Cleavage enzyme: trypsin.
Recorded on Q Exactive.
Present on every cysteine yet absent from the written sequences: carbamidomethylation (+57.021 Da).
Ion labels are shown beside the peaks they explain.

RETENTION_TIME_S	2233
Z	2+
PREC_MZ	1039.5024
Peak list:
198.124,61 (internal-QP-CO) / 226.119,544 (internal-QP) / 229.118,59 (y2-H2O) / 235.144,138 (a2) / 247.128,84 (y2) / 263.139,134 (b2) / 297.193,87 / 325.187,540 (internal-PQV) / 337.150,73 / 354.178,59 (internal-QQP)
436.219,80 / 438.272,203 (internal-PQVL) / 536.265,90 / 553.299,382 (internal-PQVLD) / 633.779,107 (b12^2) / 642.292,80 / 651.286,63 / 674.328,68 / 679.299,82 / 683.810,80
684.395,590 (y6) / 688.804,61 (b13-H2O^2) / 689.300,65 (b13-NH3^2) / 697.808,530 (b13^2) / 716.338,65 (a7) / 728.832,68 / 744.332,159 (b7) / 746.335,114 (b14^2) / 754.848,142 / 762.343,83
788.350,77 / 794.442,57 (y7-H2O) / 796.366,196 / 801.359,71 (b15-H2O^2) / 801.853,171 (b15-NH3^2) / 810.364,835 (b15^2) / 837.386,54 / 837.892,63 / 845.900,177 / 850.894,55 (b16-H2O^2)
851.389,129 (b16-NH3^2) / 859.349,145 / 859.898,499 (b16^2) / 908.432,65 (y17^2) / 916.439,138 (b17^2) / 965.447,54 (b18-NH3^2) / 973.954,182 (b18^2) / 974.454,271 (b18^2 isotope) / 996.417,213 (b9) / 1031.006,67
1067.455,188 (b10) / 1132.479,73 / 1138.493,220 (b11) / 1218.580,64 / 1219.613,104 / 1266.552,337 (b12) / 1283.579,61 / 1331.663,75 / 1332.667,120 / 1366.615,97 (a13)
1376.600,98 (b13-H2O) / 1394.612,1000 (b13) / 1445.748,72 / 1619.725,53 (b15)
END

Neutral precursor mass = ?
The neutral mass is 2076.990 Da, from (m/z − 1.00728) × 2.

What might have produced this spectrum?
- VYAGSEHN[+0.9840]HAAQQPQVLDI (98%)

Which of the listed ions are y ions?
y2, y6 and y17.